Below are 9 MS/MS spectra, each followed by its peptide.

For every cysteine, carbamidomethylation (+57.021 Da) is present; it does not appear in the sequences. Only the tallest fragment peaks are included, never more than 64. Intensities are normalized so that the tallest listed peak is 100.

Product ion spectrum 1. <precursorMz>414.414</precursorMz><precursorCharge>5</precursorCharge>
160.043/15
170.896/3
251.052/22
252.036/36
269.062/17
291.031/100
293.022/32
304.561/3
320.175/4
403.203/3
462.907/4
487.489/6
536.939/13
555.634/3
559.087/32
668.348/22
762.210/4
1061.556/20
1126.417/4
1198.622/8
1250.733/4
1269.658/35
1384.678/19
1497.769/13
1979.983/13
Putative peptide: AKQDQLDAHKQHHEQVR
Estimated confidence: fairly high
PTMs: none; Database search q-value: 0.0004
Fragment assignments:
668.348	y5
403.203	y6++
1061.556	y8
1198.622	y9
1269.658	y10
1384.678	y11
1497.769	y12
1979.983	y16-NH3

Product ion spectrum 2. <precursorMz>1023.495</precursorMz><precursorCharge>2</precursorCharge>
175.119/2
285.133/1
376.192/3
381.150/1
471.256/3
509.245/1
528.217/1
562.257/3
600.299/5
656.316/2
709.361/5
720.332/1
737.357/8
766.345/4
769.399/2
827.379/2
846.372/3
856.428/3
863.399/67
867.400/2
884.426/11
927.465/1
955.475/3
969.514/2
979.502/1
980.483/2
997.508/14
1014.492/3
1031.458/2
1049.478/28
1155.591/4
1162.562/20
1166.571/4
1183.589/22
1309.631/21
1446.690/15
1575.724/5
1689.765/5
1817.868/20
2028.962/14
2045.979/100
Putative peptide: LDKNEHFLWPGFGENSR
Estimated confidence: high
PTMs: none; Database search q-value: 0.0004
Fragment assignments:
175.119	y1
376.192	y3
562.257	y5
766.345	y7
863.399	y8
1049.478	y9
1162.562	y10
1309.631	y11
1446.690	y12
1575.724	y13
1689.765	y14
1817.868	y15
471.256	b4
600.299	b5
737.357	b6
884.426	b7
997.508	b8
1183.589	b9
846.372	y8-NH3
1031.458	y9-H2O
720.332	b6-NH3
867.400	b7-NH3
979.502	b8-H2O
980.483	b8-NH3
1166.571	b9-NH3
709.361	a6
856.428	a7
969.514	a8
1155.591	a9
1014.492	precursor-H2O++
2045.979	precursor
285.133	int HF
381.150	int NEH
509.245	int KNEH
528.217	int NEHF

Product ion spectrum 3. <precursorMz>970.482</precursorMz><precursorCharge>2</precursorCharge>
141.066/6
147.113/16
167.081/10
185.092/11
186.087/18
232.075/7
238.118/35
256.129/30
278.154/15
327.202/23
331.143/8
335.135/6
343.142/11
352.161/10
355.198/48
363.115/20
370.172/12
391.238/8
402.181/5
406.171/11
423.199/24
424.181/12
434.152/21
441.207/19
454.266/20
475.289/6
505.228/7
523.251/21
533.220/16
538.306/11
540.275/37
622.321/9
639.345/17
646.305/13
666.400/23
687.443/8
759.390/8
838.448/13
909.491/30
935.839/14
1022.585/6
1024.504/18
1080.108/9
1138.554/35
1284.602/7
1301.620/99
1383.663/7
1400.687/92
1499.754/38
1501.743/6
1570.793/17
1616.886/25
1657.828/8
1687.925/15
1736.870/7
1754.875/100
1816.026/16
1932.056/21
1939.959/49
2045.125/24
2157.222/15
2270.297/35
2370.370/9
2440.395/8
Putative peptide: ANPSAVVYNDAGDKFLMK
Estimated confidence: high
PTMs: none; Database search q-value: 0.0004
Fragment assignments:
147.113	y1
278.154	y2
391.238	y3
538.306	y4
666.400	y5
838.448	y7
909.491	y8
1024.504	y9
1138.554	y10
1301.620	y11
1400.687	y12
1499.754	y13
1570.793	y14
1657.828	y15
1754.875	y16
186.087	b2
370.172	b4
441.207	b5
540.275	b6
639.345	b7
1284.602	y11-NH3
1383.663	y12-NH3
1736.870	y16-H2O
352.161	b4-H2O
423.199	b5-H2O
424.181	b5-NH3
523.251	b6-NH3
622.321	b7-NH3
1939.959	precursor
167.081	int PS-H2O
185.092	int PS
238.118	int PSA-H2O
256.129	int PSA
355.198	int PSAV
454.266	int PSAVV

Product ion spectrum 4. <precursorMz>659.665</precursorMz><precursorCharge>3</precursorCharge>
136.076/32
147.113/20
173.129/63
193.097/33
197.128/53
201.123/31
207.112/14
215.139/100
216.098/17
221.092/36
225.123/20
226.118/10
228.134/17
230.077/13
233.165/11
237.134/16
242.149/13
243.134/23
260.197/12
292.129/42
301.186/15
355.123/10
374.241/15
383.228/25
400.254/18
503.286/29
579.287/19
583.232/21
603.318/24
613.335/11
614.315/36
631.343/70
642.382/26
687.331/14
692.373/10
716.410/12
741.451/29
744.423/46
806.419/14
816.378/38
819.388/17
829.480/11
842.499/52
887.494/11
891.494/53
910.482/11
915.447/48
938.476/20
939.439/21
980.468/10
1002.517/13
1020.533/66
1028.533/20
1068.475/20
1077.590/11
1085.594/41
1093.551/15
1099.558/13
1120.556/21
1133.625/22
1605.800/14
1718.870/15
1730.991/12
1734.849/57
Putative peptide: EIDNEDKIEFIQENLK
Estimated confidence: high
PTMs: none; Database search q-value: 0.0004
Fragment assignments:
147.113	y1
260.197	y2
374.241	y3
503.286	y4
631.343	y5
744.423	y6
891.494	y7
1020.533	y8
1133.625	y9
1734.849	y14
243.134	b2
613.335	y5-H2O
614.315	y5-NH3
1002.517	y8-H2O
225.123	b2-H2O
583.232	b5-H2O
939.439	b8-H2O
1068.475	b9-H2O
215.139	a2

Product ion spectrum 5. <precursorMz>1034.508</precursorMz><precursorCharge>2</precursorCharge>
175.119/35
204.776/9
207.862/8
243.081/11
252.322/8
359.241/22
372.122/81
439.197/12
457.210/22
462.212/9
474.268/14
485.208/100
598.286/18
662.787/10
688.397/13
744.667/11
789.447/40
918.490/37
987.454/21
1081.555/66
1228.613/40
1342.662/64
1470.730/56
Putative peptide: [-17.0265]-QMELLQNFYETTLDALR
Estimated confidence: high
PTMs: cyclisation to pyroglutamate on the N-terminus; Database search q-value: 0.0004
Fragment assignments:
175.119	y1
359.241	y3
474.268	y4
688.397	y6
789.447	y7
918.490	y8
1081.555	y9
1228.613	y10
1342.662	y11
1470.730	y12
243.081	b2
372.122	b3
485.208	b4
598.286	b5
987.454	b8
457.210	a4

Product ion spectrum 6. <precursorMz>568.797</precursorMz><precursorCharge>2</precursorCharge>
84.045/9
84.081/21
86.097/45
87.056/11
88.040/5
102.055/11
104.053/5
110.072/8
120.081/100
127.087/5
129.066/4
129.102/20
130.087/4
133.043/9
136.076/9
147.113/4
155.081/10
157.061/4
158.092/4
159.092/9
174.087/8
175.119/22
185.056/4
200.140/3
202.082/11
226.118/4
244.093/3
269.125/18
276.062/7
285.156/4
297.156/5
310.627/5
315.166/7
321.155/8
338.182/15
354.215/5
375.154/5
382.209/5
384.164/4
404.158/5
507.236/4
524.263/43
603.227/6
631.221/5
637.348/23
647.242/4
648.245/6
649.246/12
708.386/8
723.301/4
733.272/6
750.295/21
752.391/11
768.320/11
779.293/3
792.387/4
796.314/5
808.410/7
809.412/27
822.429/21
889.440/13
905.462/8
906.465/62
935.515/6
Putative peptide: NSLNAIMFAR
Estimated confidence: high
PTMs: none; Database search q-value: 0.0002
Fragment assignments:
175.119	y1
524.263	y4
637.348	y5
708.386	y6
822.429	y7
935.515	y8
202.082	b2
315.166	b3
158.092	y1-NH3
507.236	y4-NH3
185.056	b2-NH3
297.156	b3-H2O
87.056	a1
174.087	a2
86.097	imm. L/I
104.053	imm. M
120.081	imm. F

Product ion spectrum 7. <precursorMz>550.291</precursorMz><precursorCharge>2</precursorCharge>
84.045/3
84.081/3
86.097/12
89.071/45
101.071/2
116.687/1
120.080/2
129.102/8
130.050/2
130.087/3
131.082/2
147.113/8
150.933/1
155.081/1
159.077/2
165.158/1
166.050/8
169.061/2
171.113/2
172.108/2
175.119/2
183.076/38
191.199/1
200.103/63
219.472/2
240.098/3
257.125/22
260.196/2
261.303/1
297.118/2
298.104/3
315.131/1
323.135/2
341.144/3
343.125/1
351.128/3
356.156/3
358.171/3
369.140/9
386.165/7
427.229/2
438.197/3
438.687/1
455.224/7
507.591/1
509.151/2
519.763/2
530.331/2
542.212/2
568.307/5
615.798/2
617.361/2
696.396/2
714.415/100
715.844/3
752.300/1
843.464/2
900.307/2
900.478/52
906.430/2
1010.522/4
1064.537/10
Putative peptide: AQGEPSGNVLK
Estimated confidence: high
PTMs: none; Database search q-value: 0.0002
Fragment assignments:
147.113	y1
260.196	y2
530.331	y5
617.361	y6
714.415	y7
843.464	y8
900.478	y9
200.103	b2
257.125	b3
386.165	b4
129.102	y1-H2O
130.087	y1-NH3
1010.522	y10-H2O
183.076	b2-NH3
240.098	b3-NH3
369.140	b4-NH3
172.108	a2
358.171	a4
297.118	int QGE-H2O
315.131	int QGE
356.156	int PSGN
455.224	int PSGNV
568.307	int PSGNVL
84.045	imm. E-H2O
84.081	imm. K-NH3
86.097	imm. L/I
101.071	imm. Q

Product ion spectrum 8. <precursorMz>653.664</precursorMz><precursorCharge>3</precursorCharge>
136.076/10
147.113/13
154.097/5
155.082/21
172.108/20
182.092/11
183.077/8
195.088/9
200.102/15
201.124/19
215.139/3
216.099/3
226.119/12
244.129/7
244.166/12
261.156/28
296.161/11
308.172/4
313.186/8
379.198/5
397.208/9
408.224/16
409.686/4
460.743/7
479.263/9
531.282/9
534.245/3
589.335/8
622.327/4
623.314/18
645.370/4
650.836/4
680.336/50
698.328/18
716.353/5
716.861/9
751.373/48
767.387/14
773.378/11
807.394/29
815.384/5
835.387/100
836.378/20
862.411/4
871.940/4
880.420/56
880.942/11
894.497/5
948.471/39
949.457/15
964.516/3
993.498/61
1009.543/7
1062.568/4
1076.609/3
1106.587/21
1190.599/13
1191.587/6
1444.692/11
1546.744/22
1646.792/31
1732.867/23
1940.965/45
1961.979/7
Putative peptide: QALTNMGHILEAGGSAFNK
Estimated confidence: high
PTMs: none; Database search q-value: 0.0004
Fragment assignments:
147.113	y1
261.156	y2
408.224	y3
479.263	y4
623.314	y6
680.336	y7
751.373	y8
880.420	y9
993.498	y10
1106.587	y11
622.327	y12++
650.836	y13++
773.378	y15++
1646.792	y16
200.102	b2
313.186	b3
244.129	y2-NH3
862.411	y9-H2O
815.384	y16-NH3++
871.940	y17-NH3++
182.092	b2-H2O
183.077	b2-NH3
296.161	b3-NH3
397.208	b4-NH3
698.328	b7-H2O
835.387	b8-H2O
836.378	b8-NH3
948.471	b9-H2O
949.457	b9-NH3
531.282	b10-H2O++
1190.599	b11-H2O
1191.587	b11-NH3
767.387	b16-H2O++
172.108	a2
195.088	int GH
215.139	int LT
216.099	int TN
308.172	int GHI

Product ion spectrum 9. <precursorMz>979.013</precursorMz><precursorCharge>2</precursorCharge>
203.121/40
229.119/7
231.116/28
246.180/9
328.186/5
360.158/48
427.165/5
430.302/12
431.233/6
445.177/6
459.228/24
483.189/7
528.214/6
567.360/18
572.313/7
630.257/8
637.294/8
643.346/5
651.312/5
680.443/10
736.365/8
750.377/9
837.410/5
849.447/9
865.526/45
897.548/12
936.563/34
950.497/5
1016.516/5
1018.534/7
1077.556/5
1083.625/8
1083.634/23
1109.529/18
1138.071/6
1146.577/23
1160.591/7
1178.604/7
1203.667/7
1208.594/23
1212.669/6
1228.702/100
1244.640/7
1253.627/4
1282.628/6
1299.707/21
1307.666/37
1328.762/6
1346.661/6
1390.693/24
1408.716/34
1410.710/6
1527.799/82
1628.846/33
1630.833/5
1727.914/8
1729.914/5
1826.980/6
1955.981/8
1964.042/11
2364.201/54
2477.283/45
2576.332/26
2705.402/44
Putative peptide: DYFGFVPSFPSAQLLIR
Estimated confidence: fairly high
PTMs: none; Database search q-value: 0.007
Fragment assignments:
897.548	y8
1228.702	y11
483.189	b4
630.257	b5

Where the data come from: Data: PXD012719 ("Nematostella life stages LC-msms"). Origin (species): Nematostella vectensis. Digestion of the proteins employed trypsin. Instrument = Q Exactive. Fragment m/z values are singly charged equivalents where a charge could be assigned, and as recorded otherwise.